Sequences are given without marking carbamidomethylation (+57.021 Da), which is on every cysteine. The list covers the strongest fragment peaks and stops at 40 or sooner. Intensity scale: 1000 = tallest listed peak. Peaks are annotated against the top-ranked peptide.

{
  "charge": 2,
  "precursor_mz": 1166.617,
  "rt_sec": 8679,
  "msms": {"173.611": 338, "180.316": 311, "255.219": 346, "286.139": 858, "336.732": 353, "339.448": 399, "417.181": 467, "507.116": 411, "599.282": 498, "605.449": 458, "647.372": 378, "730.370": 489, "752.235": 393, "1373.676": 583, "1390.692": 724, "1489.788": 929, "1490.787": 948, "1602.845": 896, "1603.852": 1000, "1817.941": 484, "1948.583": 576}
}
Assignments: {"b3": 286.139, "b4": 417.181, "b6-H2O": 599.282, "b7": 730.370, "y12-NH3": 1373.676, "y12": 1390.692, "y13": 1489.788, "y13 isotope": 1490.787, "y14": 1602.845, "y14 isotope": 1603.852}
Match: DLGMVTILVQDTDTALKELEK (probable)
Formula: C101H174N24O36S; Calculated mass: 2331.2243 Da; Explained intensity: 62%; Bond coverage: 5 of 20; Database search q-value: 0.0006; From protein: Bifunctional epoxide hydrolase 2 (EPHX2, P34913); Measured neutral mass: 2331.219 Da; Order not fixed by the main ion series: D1-G3, V5-I7, Q10-K21

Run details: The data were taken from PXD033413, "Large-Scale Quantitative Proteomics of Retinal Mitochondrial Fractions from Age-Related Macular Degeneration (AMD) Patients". The sample analysed here came from Homo sapiens. Sample details: material: retinal pigment epithelium, organelle-enriched fraction; clinical group: no AMD (Minnesota Grading System stage 1). Digestion protease: trypsin. Measurements were performed with Orbitrap Fusion Lumos as the instrument.